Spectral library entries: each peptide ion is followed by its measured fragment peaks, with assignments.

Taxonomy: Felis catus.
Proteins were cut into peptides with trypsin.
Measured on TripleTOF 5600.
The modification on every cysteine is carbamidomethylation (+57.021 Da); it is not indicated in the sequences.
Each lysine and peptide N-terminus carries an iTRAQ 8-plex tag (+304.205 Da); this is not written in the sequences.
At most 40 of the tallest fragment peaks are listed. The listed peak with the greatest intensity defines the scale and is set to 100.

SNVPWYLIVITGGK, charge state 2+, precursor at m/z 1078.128
BEGIN PEAKS
139.0880,5;
141.0948,5;
143.1068,6;
145.1024,6;
159.0962,5;
201.1854,10;
219.1976,7;
221.1948,5;
305.2039,6;
392.2487,6 "b1";
451.3145,10 "y1";
506.2827,41 "b2";
565.3576,13 "y3";
577.3378,11;
577.3561,21 "a3";
577.3731,8;
587.3396,5 "b3-H2O";
605.3175,18;
605.3488,79 "b3";
666.3737,6;
666.4044,12 "y4";
666.4263,8;
773.4427,5;
779.4640,7;
779.4954,10 "y5";
878.5486,18 "y6";
991.5986,6;
991.6451,7 "y7";
1051.5198,11;
1051.5718,5 "b6";
1069.6085,6 "precursor-NH3++";
1104.7207,5 "y8";
1164.6316,10 "b7";
1277.6973,8 "b8";
1376.7679,7 "b9";
1489.8289,5;
1489.8676,5 "b10";
2139.2639,5;
2155.2678,100 "precursor";
2156.1943,72
END PEAKS
Confidence: high, 99%